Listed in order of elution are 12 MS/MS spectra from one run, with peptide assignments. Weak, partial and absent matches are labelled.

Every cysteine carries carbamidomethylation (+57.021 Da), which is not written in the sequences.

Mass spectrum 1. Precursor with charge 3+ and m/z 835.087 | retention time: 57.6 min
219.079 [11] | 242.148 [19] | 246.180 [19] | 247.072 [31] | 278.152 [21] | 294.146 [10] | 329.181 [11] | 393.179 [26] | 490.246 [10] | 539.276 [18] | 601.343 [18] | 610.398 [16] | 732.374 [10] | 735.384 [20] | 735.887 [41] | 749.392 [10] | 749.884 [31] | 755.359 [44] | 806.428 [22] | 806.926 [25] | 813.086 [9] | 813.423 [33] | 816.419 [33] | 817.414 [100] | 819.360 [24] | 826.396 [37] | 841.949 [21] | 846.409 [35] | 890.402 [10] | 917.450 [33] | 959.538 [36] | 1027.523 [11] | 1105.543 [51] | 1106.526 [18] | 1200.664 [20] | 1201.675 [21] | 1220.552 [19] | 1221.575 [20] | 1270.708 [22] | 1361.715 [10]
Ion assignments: [(294.146, "y(2)"), (819.360, "y(7)"), (890.402, "y(8)"), (242.148, "b(3)"), (610.398, "b(6)"), (959.538, "b(9)"), (1201.675, "b(11)"), (601.343, "b(11)^2+"), (1361.715, "b(12)"), (749.884, "b(13)^2+"), (806.428, "b(14)^2+"), (841.949, "b(15)^2+"), (813.086, "parent-CH4SO^3+"), (806.926, "b(14)^2+ isotope"), (813.423, "parent-CH4SO^3+ isotope")]
Sequences that fit:
1. LAGIVRPHDLQ(deam)CHLAPEGQNM(ox)K with an M+2 precursor 0.90
Calculated monoisotopic mass: 2500.2315 Da | Order not shown by the fragments: L1-G3, I4-R6, P7-D9, L10-Q11, P16-N20, M21-K22

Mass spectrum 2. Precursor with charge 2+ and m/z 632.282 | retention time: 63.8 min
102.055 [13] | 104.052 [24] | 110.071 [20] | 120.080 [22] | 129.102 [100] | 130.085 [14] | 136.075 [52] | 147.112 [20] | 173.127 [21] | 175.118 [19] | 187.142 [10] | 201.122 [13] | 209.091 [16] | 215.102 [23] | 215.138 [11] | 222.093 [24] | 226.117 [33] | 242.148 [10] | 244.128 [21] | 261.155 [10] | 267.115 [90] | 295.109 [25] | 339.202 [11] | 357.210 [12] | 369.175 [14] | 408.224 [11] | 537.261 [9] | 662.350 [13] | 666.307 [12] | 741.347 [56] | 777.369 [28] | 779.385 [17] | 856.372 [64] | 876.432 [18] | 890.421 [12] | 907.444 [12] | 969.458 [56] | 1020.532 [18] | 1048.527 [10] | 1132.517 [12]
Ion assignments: [(175.118, "y(1)"), (741.347, "y(7)"), (856.372, "y(8)"), (969.458, "y(9)"), (1132.517, "y(10)"), (295.109, "b(2)"), (267.115, "a(2)"), (104.052, "imm(M)"), (136.075, "imm(Y)")]
Sequences that fit:
1. MYIN(deam)GSTTGYR 0.90
Calculated monoisotopic mass: 1262.5601 Da | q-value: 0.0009 | Order not shown by the fragments: G5-Y10

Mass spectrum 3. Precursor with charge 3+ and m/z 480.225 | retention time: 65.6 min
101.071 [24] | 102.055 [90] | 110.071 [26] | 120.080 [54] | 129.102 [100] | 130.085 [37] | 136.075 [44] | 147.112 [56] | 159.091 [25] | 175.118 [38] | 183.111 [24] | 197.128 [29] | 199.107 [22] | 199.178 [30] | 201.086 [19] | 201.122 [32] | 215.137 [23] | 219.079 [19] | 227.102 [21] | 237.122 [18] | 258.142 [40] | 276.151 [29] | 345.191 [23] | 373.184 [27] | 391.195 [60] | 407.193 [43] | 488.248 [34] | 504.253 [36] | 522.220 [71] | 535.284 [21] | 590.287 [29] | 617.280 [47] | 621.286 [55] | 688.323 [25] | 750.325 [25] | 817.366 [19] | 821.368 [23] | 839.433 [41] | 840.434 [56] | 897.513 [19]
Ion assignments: [(147.112, "y(1)"), (276.151, "y(2)"), (407.193, "y(3)"), (522.220, "y(4)"), (621.286, "y(5)"), (750.325, "y(6)"), (821.368, "y(7)"), (391.195, "b(3)"), (488.248, "b(4)"), (617.280, "b(5)"), (688.323, "b(6)"), (817.366, "b(7)"), (129.102, "y(1)-H2O"), (130.085, "y(1)-NH3"), (258.142, "y(2)-H2O"), (373.184, "b(3)-H2O"), (199.107, "internal PE-CO"), (201.086, "internal EA"), (227.102, "internal PE"), (102.055, "imm(E)"), (120.080, "imm(F)")]
Sequences that fit:
1. KFDPEAEVDMEK with an M+1 precursor 0.99
Calculated monoisotopic mass: 1436.6493 Da | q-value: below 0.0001 | Order not shown by the fragments: K1-D3

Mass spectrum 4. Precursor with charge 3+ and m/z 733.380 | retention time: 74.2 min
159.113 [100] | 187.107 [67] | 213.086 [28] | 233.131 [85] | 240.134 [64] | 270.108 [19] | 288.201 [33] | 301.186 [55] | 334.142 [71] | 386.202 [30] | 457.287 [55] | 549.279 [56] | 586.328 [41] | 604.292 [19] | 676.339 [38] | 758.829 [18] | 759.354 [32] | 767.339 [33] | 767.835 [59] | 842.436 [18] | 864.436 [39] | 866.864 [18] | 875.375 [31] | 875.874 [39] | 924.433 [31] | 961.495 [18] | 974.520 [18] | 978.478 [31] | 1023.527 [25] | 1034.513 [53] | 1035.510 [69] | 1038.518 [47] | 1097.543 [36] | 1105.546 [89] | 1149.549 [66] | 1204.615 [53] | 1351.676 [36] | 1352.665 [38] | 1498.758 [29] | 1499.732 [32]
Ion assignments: [(1034.513, "y(9)"), (1105.546, "y(10)"), (1204.615, "y(11)"), (1351.676, "y(12)"), (676.339, "y(12)^2+"), (1498.758, "y(13)"), (386.202, "b(3)"), (961.495, "b(17)^2+"), (240.134, "b(2)-H2O"), (1035.510, "y(9) isotope")]
Sequences that fit:
1. EKQEAIFFVAGTSREEVEK with an M+1 precursor 0.90
Calculated monoisotopic mass: 2196.1063 Da | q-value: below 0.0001 | Order not shown by the fragments: E1-Q3, E4-I6, G11-V17, E18-K19

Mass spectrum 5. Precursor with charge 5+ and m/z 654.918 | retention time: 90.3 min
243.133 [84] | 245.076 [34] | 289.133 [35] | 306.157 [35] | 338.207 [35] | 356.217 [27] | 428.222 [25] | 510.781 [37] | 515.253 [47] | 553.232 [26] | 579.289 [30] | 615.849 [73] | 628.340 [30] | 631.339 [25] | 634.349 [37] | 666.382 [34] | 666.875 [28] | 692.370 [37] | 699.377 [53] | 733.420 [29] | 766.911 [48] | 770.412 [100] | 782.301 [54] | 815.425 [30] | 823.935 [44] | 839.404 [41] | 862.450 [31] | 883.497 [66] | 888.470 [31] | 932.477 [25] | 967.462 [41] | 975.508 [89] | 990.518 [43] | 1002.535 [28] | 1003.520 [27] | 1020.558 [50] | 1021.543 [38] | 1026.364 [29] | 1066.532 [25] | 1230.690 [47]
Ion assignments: [(428.222, "y(4)"), (515.253, "y(5)"), (628.340, "y(6)"), (699.377, "y(7)"), (770.412, "y(8)"), (883.497, "y(9)"), (1020.558, "y(10)"), (510.781, "y(10)^2+"), (1230.690, "y(12)"), (615.849, "y(12)^2+"), (766.911, "y(15)^2+"), (823.935, "y(16)^2+"), (243.133, "b(2)"), (356.217, "b(3)"), (306.157, "y(6)-NH3^2+"), (1002.535, "y(10)-H2O"), (815.425, "y(16)-NH3^2+"), (338.207, "b(3)-H2O"), (932.477, "b(9)-H2O"), (1003.520, "b(10)-H2O"), (245.076, "internal DE")]
Sequences that fit:
1. ELLIADHSAANDEDENSNTPLHLAALSGHSK with an M+1 precursor 0.75
2. ELLIADHSAAN(deam)DEDENSNTPLHLAALSGHSK 0.15
3. ELLIADHSAANDEDEN(deam)SNTPLHLAALSGHSK 0.05

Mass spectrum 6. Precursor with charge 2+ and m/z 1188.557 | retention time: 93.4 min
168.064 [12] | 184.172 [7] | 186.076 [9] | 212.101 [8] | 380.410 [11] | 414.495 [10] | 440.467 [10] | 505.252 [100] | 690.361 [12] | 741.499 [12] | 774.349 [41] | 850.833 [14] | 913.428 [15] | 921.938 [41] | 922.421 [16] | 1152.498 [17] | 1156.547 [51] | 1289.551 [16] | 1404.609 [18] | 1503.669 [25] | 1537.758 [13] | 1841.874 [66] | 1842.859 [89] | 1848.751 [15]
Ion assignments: [(505.252, "y(4)"), (774.349, "y(7)"), (1152.498, "y(10)"), (1289.551, "y(11)"), (1404.609, "y(12)"), (1503.669, "y(13)"), (1842.859, "y(16)"), (921.938, "y(16)^2+"), (913.428, "y(16)-NH3^2+"), (1156.547, "parent-CH4SO^2+")]
Sequences that fit:
1. VM(ox)SSLPELVN(deam)HYSQGPDGLCR 0.90
Calculated monoisotopic mass: 2375.0886 Da | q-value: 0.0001 | Order not shown by the fragments: V1-L5, P6-L8, Y12-Q14, G15-D17, G18-R21

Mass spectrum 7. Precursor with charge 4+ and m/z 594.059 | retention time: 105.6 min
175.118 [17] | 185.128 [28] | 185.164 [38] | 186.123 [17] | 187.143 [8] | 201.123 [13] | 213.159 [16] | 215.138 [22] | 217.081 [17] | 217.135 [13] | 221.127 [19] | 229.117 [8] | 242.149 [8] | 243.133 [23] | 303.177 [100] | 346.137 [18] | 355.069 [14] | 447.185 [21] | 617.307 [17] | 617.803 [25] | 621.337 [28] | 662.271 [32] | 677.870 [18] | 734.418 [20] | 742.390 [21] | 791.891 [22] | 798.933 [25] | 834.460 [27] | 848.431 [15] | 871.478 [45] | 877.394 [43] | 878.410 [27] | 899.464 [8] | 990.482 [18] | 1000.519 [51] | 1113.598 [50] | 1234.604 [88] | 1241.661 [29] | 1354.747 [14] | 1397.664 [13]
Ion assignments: [(175.118, "y(1)"), (303.177, "y(2)"), (662.271, "y(5)"), (877.394, "y(7)"), (990.482, "y(8)"), (1234.604, "y(10)"), (617.803, "y(10)^2+"), (1397.664, "y(11)"), (791.891, "y(13)^2+"), (848.431, "y(14)^2+"), (213.159, "b(2)"), (185.164, "a(2)"), (186.123, "internal GK"), (187.143, "internal TI-CO"), (201.123, "internal LS"), (215.138, "internal TI"), (217.081, "internal DT"), (229.117, "internal LD")]
Sequences that fit:
1. VLDTFTIGKYPFLSKDEDQR with an M+1 precursor 0.99
Calculated monoisotopic mass: 2371.2060 Da | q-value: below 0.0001 | Order not shown by the fragments: V1-L2, D3-T6, G8-K9, P11-F12, S14-K15, D16-D18

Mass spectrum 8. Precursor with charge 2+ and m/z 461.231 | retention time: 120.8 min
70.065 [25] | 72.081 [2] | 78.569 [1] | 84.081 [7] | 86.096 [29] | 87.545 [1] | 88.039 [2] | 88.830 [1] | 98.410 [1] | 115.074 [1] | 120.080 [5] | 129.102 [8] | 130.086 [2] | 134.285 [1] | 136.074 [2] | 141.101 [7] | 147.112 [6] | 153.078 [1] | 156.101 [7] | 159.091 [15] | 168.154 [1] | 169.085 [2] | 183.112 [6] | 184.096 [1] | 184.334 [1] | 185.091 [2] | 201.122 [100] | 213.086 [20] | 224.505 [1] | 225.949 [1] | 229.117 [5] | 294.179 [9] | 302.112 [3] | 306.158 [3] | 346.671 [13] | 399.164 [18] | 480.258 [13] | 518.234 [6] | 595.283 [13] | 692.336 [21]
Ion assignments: [(147.112, "y(1)"), (294.179, "y(2)"), (480.258, "y(3)"), (595.283, "y(4)"), (692.336, "y(5)"), (346.671, "y(5)^2+"), (229.117, "b(2)"), (129.102, "y(1)-H2O"), (130.086, "y(1)-NH3"), (88.039, "a(1)"), (201.122, "a(2)"), (185.091, "internal PD-CO"), (213.086, "internal PD"), (302.112, "internal DW"), (399.164, "internal PDW"), (70.065, "imm(P)"), (84.081, "imm(K-NH3)"), (86.096, "imm(L/I)"), (120.080, "imm(F)"), (159.091, "imm(W)")]
Sequences that fit:
1. DLPDWFK with an M+1 precursor 0.99
Calculated monoisotopic mass: 919.4440 Da | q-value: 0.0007 | Order not shown by the fragments: D1-L2

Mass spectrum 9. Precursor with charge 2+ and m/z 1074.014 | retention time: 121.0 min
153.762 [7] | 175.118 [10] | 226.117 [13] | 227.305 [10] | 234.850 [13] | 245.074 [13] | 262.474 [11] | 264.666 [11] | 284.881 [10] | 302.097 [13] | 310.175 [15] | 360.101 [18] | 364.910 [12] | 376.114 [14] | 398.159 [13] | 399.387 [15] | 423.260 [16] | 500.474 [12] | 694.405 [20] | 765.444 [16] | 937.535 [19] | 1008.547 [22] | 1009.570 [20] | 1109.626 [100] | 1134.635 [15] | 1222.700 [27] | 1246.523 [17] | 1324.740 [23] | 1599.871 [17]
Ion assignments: [(310.175, "y(2)"), (423.260, "y(3)"), (694.405, "y(6)"), (765.444, "y(7)"), (937.535, "y(9)"), (1109.626, "y(11)"), (1222.700, "y(12)"), (302.097, "b(3)"), (245.074, "internal ED"), (360.101, "internal EDD")]
Sequences that fit:
1. GEDDEYNTITAATATGLLYK with an M+1 precursor 0.90
Calculated monoisotopic mass: 2145.0114 Da | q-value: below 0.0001 | Order not shown by the fragments: G1-D3, D4-T8, T10-A11, A12-T13, T15-L17, Y19-K20

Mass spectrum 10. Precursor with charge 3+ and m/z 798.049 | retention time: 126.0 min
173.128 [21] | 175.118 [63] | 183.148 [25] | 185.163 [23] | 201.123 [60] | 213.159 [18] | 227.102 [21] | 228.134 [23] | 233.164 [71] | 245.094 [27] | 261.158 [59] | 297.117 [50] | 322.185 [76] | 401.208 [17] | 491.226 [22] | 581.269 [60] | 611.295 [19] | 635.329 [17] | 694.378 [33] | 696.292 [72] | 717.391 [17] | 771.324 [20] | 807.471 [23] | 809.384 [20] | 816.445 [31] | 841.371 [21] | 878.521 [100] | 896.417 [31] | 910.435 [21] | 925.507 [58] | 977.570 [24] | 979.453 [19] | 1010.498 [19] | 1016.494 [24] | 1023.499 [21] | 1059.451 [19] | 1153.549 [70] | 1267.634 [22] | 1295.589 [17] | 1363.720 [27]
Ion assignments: [(175.118, "y(1)"), (322.185, "y(2)"), (581.269, "y(5)"), (696.292, "y(6)"), (809.384, "y(7)"), (896.417, "y(8)"), (1153.549, "y(11)"), (261.158, "b(2)"), (233.164, "a(2)")]
Sequences that fit:
1. LFYADTGNNQIGSLSLDGSDFR with an M+2 precursor 0.80

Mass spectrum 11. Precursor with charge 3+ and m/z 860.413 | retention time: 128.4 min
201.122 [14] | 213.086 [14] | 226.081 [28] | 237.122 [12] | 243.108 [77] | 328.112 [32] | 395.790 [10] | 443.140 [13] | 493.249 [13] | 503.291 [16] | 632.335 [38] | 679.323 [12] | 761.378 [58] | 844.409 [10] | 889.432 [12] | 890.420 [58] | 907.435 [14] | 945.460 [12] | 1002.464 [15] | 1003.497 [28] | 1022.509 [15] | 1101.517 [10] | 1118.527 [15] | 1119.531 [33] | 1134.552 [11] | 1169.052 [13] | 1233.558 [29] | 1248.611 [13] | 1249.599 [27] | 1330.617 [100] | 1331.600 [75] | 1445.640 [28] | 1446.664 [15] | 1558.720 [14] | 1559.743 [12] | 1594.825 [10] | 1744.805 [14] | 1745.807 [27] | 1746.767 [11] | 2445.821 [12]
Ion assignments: [(503.291, "y(4)"), (632.335, "y(5)"), (761.378, "y(6)"), (890.420, "y(7)"), (1003.497, "y(8)"), (1118.527, "y(9)"), (1233.558, "y(10)"), (1330.617, "y(11)"), (1445.640, "y(12)"), (1558.720, "y(13)"), (1744.805, "y(14)"), (1119.531, "y(19)^2+"), (1169.052, "y(20)^2+"), (243.108, "b(3)"), (1134.552, "b(11)"), (1249.599, "b(12)"), (493.249, "y(8)-H2O^2+"), (1101.517, "y(9)-NH3"), (226.081, "b(3)-NH3"), (213.086, "internal DP"), (328.112, "internal DPD"), (443.140, "internal DPDD"), (1745.807, "y(14) isotope")]
Sequences that fit:
1. NGAVGQ(deam)LGHWIDPDDLEEELNTR 0.65
2. NGAVGQLGHWIDPDDLEEELNTR with an M+1 precursor 0.25

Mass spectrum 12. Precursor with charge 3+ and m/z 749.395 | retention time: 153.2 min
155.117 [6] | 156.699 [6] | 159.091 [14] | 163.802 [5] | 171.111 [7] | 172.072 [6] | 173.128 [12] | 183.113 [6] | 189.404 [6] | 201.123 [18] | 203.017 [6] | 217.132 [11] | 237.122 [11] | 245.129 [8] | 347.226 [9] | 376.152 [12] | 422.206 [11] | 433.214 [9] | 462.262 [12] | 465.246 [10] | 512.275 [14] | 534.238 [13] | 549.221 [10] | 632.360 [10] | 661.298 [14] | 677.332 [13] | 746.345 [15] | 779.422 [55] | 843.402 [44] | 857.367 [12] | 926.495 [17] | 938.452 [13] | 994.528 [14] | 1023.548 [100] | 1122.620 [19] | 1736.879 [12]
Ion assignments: [(347.226, "y(3)"), (462.262, "y(4)"), (632.360, "y(6)"), (779.422, "y(7)"), (926.495, "y(8)"), (1023.548, "y(9)"), (512.275, "y(9)^2+"), (1122.620, "y(10)"), (376.152, "b(3)"), (661.298, "b(5)"), (843.402, "b(7)-H2O"), (171.111, "internal GL"), (173.128, "internal VT-CO"), (183.113, "internal VT-H2O"), (201.123, "internal VT"), (217.132, "internal PF-CO"), (245.129, "internal PF"), (465.246, "internal FFGL"), (677.332, "internal PFFGLD"), (159.091, "imm(W)")]
Sequences that fit:
1. IM(ox)DWVVTYVVPFFGLDSLK with an M+1 precursor 0.90
2. IMDW(ox)VVTYVVPFFGLDSLK with an M+1 precursor 0.05
Calculated monoisotopic mass: 2244.1541 Da | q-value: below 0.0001 | Order not shown by the fragments: I1-D3, W4-V5, V6-V9, G14-L15, S17-K19

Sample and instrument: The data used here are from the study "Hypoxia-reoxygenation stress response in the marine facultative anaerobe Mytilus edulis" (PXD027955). The sample is from Mytilus edulis. Conditions of this sample: material: digestive gland mitochondria; extract: phosphoprotein enrichment; treatment: normoxic control. Proteolysis: trypsin. Run on Q Exactive.